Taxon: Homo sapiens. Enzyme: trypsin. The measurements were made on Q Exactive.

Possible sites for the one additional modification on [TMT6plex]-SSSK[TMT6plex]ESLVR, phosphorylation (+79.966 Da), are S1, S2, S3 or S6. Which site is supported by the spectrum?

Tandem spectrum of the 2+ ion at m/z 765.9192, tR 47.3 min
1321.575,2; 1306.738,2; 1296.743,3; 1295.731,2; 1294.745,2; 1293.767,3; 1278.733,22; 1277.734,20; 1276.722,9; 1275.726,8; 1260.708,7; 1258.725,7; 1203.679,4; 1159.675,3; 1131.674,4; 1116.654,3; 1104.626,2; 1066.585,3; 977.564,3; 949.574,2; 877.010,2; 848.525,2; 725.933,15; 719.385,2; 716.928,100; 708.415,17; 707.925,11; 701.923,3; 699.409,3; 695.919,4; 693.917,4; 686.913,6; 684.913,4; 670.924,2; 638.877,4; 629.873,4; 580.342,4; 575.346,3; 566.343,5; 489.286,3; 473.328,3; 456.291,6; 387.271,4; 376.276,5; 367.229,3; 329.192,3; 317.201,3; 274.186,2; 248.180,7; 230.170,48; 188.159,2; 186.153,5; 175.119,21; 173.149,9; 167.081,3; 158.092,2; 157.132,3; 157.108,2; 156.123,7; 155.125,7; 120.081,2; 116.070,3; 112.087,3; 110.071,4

The signal assigned to b5 2+ at 489.286, b4 at 848.525 and b5 at 977.564 is compatible with S6 and not with S3. What is seen for b5 2+ at 489.286, b4 at 848.525 and b5 at 977.564 fits S6 and does not fit S2. On the basis of b1 at 317.201, b5 2+ at 489.286 and b5 at 977.564, the site that fits is S6, not S1. Answer: S6 ([TMT6plex]-SSSK[TMT6plex]ES[Phospho]LVR).

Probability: 99%
Peak assignments: 175.119 y1; 274.186 y2; 387.271 y3; 317.201 b1; 848.525 b4; 977.564 b5; 489.286 b5 2+; 157.108 y1-H2O; 158.092 y1-NH3; 456.291 y4-H3PO4; 1116.654 y8-H3PO4; 1159.675 b7-H3PO4; 580.342 b7-H3PO4 2+; 1258.725 b8-H3PO4; 629.873 b8-H3PO4 2+; 949.574 a5; 716.928 p-H3PO4 2+; 112.087 Imm-R-NH3; 230.170 cleaved tag